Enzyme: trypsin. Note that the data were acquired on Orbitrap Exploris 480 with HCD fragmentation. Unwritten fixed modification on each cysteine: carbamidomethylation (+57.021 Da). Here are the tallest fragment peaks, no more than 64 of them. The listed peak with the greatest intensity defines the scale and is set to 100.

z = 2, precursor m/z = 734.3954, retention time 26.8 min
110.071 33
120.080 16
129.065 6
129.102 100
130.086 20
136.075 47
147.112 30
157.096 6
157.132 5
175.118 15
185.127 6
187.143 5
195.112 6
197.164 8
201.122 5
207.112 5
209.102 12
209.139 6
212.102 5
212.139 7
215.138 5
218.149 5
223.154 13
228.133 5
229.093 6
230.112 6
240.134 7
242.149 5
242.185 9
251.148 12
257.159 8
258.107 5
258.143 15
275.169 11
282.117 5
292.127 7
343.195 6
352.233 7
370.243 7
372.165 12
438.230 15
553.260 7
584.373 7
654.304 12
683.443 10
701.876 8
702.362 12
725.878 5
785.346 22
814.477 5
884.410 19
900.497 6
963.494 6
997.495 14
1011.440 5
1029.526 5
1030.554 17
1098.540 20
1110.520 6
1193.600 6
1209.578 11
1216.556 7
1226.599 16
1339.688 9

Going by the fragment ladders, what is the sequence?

The precursor at m/z 734.3954, charge 2+, has a neutral mass of 1466.776 Da.

The y series is read from the C-terminus and starts from water plus a proton (19.018):
y1 147.112: +128.094 = K
y2 275.169: +128.057 = Q
y3 438.230: +163.061 = Y
y4 553.260: +115.030 = D
y5 654.304: +101.044 = T
y6 785.346: +131.042 = M
y7 884.410: +99.064 = V
y8 997.495: +113.085 = L/I
y9 1098.540: +101.045 = T
y10 1226.599: +128.059 = Q
y11 1339.688: +113.089 = L/I
How far from the last y ion to MH+? 128.10 = K

Reading the b ions from the N-terminus, with a proton (1.007) as the start:
b2 242.185: +241.178 = a gap that could be K + L/I
b3 370.243: +128.058 = Q
b5 584.373: +214.130 = a gap that could be L/I + T
b6 683.443: +99.070 = V
b7 814.477: +131.034 = M
b9 1030.554: +216.077 = a gap that could be D + T, or E + S
b10 1193.600: +163.046 = Y
From the end of the b ladder to the whole peptide (MH+, less water): 256.17 = a gap that could be K + K, or K + Q

With a calculated mass of 1466.780 Da, KLQTLVMTDYQK is the matched peptide. These steps cannot tell L from I.

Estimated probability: 99%
Marked peaks: y1-H2O (129.102); Imm-Y (136.075); y1 (147.112); y6 (785.346); y1-NH3 (130.086); y9 (1098.540); y7 (884.410); b9 (1030.554); y10 (1226.599); y3 (438.230); y2-NH3 (258.143); y8 (997.495); y5 (654.304); y2 (275.169); y10-NH3 (1209.578); b6 (683.443); y11 (1339.688); b2 (242.185); y2-H2O (257.159); internal YQ (292.127); b5 (584.373); b3-H2O (352.233); y4 (553.260); b3 (370.243); b10 (1193.600); internal QT (230.112); internal LQT (343.195); internal TL (215.138); internal LQ (242.149); b7 (814.477); parent-NH3 2+ (725.878); internal QT-H2O (212.102); internal TL-CO (187.143)